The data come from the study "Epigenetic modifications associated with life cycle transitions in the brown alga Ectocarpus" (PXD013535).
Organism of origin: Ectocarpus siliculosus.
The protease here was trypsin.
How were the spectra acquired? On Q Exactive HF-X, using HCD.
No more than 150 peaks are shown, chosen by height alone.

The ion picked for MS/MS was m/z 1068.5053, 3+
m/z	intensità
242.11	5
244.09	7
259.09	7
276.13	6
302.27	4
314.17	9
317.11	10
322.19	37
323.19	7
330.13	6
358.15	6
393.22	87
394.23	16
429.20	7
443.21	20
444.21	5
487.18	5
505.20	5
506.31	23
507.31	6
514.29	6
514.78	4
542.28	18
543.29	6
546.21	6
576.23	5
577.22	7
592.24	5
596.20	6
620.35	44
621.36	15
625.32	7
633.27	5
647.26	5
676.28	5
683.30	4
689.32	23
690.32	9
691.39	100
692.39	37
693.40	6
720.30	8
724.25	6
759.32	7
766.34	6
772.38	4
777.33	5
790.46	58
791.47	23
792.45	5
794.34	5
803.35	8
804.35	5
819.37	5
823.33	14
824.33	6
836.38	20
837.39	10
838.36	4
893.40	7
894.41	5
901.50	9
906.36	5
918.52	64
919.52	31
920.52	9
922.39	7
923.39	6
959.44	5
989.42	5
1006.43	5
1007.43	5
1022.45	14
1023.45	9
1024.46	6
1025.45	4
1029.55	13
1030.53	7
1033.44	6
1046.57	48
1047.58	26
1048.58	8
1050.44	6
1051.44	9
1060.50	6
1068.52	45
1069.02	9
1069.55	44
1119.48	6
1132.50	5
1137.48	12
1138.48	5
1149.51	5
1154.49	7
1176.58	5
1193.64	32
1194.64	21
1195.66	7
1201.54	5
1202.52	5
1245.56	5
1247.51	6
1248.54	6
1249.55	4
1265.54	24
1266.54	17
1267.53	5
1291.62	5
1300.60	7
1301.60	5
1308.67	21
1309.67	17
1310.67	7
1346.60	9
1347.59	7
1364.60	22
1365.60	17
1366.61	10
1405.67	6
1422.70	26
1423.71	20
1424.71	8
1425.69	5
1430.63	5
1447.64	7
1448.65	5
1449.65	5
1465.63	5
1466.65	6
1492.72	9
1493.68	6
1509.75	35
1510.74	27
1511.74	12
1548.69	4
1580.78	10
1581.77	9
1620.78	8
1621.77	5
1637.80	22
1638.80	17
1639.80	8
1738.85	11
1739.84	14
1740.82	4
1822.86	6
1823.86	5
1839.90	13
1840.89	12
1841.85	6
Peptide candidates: {"LAEEVM[+15.9949]FGEDQVTTGASNDFQQVANIAFR": "99%"}
Molecular formula: C138H211N37O49S
Theoretical neutral mass: 3202.4877 Da
Matched intensity: 74%
Bond coverage: 25 of 28
Order not shown by the fragments: L1-E3, F28-R29
Annotation: 244.09 is int(DQ), 259.09 is int(EE), 276.13 is int(FQ), 314.17 is b3, 317.11 is int(SND), 322.19 is y2, 323.19 is y2+i, 330.13 is int(AEE), 393.22 is y3, 394.23 is y3+i, 429.20 is int(AEEV), 443.21 is b4, 444.21 is b4+i, 505.20 is int(NDFQ), 506.31 is y4, 507.31 is y4+i, 514.29 is a5, 542.28 is b5, 543.29 is b5+i, 620.35 is y5, 621.36 is y5+i, 625.32 is b6-64, 689.32 is b6, 690.32 is b6+i, 691.39 is y6, 692.39 is y6+i, 693.40 is y6+2i, 790.46 is y7, 836.38 is b7, 837.39 is b7+i, 893.40 is b8, 918.52 is y8, 919.52 is y8+i, 920.52 is y8+2i, 1022.45 is b9, 1023.45 is b9+i, 1024.46 is b9+2i, 1029.55 is y9-17, 1046.57 is y9, 1047.58 is y9+i, 1048.58 is y9+2i, 1137.48 is b10, 1138.48 is b10+i, 1193.64 is y10, 1194.64 is y10+i, 1201.54 is b11-64, 1265.54 is b11, 1266.54 is b11+i, 1300.60 is b12-64, 1301.60 is b12-64+i, 1308.67 is y11, 1309.67 is y11+i, 1310.67 is y11+2i, 1346.60 is b12-18, 1364.60 is b12, 1365.60 is b12+i, 1366.61 is b12+2i, 1405.67 is y12-17, 1422.70 is y12, 1423.71 is y12+i, 1424.71 is y12+2i, 1447.64 is b13-18, 1448.65 is b13-18+i, 1449.65 is b13-18+2i, 1492.72 is y13-17, 1509.75 is y13, 1510.74 is y13+i, 1511.74 is y13+2i, 1548.69 is b14-18, 1580.78 is y14, 1581.77 is y14+i, 1620.78 is y15-17, 1621.77 is y15-17+i, 1637.80 is y15, 1638.80 is y15+i, 1639.80 is y15+2i, 1738.85 is y16, 1739.84 is y16+i, 1822.86 is y17-17, 1823.86 is y17-17+i, 1839.90 is y17, 1840.89 is y17+i